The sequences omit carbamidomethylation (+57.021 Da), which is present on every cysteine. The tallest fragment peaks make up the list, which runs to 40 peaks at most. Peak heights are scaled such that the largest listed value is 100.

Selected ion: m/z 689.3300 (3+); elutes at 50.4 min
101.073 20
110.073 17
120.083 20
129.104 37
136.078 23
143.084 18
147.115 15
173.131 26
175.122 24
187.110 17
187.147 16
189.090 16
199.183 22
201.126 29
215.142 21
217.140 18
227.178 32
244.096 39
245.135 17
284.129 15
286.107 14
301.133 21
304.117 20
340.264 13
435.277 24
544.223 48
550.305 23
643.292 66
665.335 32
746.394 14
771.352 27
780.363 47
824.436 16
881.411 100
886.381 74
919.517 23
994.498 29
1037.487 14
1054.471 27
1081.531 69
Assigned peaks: 881.411 y7+ | 886.381 b7+ | 1081.531 y9+ | 643.292 b5+ | 544.223 b4+ | 780.363 y6+ | 244.096 int NE | 665.335 y5+ | 201.126 int SL | 994.498 y8+ | 771.352 b6+ | 1054.471 b9-H2O+ | 173.131 int SL-CO | 175.122 y1+ | 435.277 y3+ | 136.078 imm(Y) | 550.305 y4+ | 215.142 int LT | 301.133 b2+ | 120.083 imm(F) | 101.073 imm(Q) | 110.073 imm(H) | 187.110 int VS | 187.147 int LT-CO
Assignment: HYNEVQDVSLTDDDFLR
Conf.: 99%
Next best: nothing close
Elemental formula: C89H132N24O33 | Calculated monoisotopic mass: 2064.9389 Da | Share of listed intensity explained: 73% | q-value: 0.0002 | Protein match: Potassium-dependent GTPase involved in ribosome 30S assembly (yqeH, A0A1D2KYZ3) | Residues: 46-62 | Protein's organism: Brochothrix thermosphacta

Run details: Sample conditions: material: bacterial cells; medium: meat simulation medium; time: exponential growth phase. The sample was digested using trypsin. Data were collected with HCD fragmentation on Q Exactive HF-X.